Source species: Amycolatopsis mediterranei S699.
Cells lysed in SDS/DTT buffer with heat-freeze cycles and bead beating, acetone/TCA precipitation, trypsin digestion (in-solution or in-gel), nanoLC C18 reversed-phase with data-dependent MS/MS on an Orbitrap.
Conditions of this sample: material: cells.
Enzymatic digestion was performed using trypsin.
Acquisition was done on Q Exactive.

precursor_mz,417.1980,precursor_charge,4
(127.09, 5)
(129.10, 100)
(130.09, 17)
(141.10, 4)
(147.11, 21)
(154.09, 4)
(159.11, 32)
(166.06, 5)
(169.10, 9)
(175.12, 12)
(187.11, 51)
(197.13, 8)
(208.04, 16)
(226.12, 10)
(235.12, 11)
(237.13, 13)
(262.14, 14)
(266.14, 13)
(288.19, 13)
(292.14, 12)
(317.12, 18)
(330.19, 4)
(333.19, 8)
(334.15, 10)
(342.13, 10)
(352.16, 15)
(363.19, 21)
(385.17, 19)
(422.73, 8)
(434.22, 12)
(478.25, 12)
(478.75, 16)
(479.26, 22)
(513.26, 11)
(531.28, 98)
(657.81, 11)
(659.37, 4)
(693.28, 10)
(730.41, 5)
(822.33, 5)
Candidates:
* DVHPEDENAKPATDK: very high, 99%
Formula: C69H108N20O28
Calculated mass: 1664.7642 Da
Error: -0.8 ppm
Explained intensity: 74%
Protein: Oligopeptide/dipeptide ABC transporter periplasmic protein (RAM_42085, A0A9R0UDA5)
Precursor neutral mass: 1664.763 Da
Matched peaks: {"y1+": 147.11, "y2+": 262.14, "y3+": 363.19, "y4+": 434.22, "y5+": 531.28, "y5++": 266.14, "y6+": 659.37, "y6++": 330.19, "y7+": 730.41, "y8++": 422.73, "y12++": 657.81, "b3+": 352.16, "b6+": 693.28, "b7+": 822.33, "y1-H2O+": 129.10, "y1-NH3+": 130.09, "y5-H2O+": 513.26, "y9-H2O++": 478.25, "b3-H2O+": 334.15, "a2+": 187.11, "internal PA-CO": 141.10, "internal PA": 169.10, "internal HP": 235.12, "internal VH": 237.13, "internal PED": 342.13, "internal PATD": 385.17}